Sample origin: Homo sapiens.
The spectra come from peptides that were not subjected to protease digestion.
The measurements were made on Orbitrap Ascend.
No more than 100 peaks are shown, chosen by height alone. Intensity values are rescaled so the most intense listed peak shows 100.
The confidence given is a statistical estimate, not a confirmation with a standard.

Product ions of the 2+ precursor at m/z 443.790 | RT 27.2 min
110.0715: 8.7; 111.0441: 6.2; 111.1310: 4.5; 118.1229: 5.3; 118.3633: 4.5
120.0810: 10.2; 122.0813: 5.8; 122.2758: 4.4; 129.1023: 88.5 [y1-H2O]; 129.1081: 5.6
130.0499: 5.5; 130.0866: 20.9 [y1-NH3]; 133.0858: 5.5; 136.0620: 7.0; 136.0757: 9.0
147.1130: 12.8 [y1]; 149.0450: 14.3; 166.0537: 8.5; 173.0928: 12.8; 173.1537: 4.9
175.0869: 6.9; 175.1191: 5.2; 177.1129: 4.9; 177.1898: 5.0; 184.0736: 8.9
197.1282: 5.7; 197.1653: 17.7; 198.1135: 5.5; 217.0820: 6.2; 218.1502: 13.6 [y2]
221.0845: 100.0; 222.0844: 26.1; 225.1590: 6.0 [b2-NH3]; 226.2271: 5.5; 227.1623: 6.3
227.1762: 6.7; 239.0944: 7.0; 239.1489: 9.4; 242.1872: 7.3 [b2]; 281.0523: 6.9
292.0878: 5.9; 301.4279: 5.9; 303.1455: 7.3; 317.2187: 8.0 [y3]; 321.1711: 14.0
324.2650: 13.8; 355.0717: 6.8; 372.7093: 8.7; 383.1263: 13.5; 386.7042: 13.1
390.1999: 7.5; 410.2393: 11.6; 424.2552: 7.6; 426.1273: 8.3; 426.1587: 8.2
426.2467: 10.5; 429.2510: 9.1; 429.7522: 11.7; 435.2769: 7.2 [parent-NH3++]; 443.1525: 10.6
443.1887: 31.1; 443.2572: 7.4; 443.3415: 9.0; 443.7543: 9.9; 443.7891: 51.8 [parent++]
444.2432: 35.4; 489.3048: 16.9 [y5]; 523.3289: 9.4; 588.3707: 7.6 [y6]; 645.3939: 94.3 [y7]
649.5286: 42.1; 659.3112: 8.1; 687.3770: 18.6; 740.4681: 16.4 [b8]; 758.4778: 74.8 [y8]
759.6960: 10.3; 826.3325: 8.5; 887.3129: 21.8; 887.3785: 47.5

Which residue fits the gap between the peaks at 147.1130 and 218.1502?
The gap comes to 71.0372. The residue that fits is alanine (A), residue mass 71.0371.

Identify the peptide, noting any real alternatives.
1. KLGVATVAK (0.99)

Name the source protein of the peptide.
Paxillin (PXN, P49023), residues 347 to 355.

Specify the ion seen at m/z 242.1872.
What appears at m/z 242.1872 is b2, namely the first 2 residues (KL), charge 1+.

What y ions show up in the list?
y1, y2, y3, y5, y6, y7 and y8.